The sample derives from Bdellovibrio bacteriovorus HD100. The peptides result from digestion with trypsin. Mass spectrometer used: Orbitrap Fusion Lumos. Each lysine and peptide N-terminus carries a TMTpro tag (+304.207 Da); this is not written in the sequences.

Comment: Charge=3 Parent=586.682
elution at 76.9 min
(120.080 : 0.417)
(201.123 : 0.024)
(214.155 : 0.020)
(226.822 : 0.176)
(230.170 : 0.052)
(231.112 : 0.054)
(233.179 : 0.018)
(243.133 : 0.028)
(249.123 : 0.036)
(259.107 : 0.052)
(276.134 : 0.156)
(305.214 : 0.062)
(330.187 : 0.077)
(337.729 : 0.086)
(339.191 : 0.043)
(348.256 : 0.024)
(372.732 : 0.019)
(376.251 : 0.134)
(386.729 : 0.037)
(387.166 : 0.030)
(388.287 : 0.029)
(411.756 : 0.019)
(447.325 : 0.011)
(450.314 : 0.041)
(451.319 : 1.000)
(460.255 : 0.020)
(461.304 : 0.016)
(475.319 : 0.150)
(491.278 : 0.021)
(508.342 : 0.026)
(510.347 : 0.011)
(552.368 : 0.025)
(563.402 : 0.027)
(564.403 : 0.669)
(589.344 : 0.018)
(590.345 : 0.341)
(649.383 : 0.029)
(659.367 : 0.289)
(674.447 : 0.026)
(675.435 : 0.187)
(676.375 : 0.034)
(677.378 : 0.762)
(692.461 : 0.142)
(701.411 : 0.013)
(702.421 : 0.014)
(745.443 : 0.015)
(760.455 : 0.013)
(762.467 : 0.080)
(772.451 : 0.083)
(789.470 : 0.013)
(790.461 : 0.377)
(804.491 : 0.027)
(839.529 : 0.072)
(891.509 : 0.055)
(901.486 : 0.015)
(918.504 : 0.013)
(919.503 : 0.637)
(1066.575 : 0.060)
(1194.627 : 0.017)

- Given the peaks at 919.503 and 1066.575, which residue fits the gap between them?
  The difference is 147.072, which corresponds to phenylalanine (F), residue mass 147.068.

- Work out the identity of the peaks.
  451.319  y1
564.403  y2
692.461  y3
839.529  y4
376.251  b1
475.319  b2
590.345  b3
677.378  b4
790.461  b5
919.503  b6
1066.575  b7
1194.627  b8
674.447  y3-H2O
675.435  y3-NH3
411.756  y4-NH3++
659.367  b4-H2O
772.451  b5-H2O
901.486  b6-H2O
348.256  a1
447.325  a2
649.383  a4
762.467  a5
891.509  a6
201.123  SL internal
243.133  LE internal
276.134  FQ internal
120.080  imm(F)
305.214  cleaved tag

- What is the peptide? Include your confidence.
  AVDSLEFQIK - 99%

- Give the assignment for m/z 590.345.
  The m/z 590.345 peak is b3, meaning the first 3 residues (AVD), charge 1+.

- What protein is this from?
  Branched-chain amino acid transport system (livG, Q6MHZ6), residues 32 to 41.

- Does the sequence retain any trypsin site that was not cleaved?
  No.

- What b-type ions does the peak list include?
  b1, b2, b3, b4, b5, b6, b7 and b8.